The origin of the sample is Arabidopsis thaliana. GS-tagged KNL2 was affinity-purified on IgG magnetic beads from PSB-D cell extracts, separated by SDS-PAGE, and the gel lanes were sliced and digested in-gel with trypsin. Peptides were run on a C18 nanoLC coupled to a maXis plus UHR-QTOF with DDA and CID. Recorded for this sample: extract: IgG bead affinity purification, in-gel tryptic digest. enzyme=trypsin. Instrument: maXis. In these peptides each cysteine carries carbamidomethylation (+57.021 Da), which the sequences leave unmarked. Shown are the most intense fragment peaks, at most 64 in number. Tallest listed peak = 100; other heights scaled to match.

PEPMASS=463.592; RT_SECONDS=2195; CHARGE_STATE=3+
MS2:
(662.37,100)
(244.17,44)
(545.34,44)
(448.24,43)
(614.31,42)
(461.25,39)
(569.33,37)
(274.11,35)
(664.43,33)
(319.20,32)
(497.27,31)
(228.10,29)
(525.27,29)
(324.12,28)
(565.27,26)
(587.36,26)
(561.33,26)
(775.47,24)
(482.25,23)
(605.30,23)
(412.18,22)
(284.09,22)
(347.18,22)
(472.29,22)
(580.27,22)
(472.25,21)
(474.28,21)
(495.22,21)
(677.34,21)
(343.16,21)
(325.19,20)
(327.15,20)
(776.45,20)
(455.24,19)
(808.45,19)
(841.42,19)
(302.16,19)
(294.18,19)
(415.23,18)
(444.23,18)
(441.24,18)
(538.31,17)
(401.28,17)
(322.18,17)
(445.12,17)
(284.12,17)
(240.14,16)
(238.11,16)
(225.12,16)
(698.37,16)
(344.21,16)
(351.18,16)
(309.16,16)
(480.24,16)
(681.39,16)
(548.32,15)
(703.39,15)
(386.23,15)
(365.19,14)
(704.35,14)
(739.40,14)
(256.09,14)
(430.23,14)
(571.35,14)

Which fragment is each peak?
y3: 319.20
y4-H2O: 430.23
y4: 448.24
y10++: 538.31
y5: 561.33
b6: 614.31
y6: 662.37
y7: 775.47

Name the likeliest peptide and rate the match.
1. LAEGDKITLETAK	firm

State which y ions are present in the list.
y3, y4, y5, y6, y7 and y10.

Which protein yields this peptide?
V-type proton ATPase catalytic subunit A (VHA-A, O23654), residues 504 to 516; the same sequence is also encoded elsewhere (other genes: 1).

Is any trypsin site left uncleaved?
The enzyme failed to cut after K6, giving a count of 1.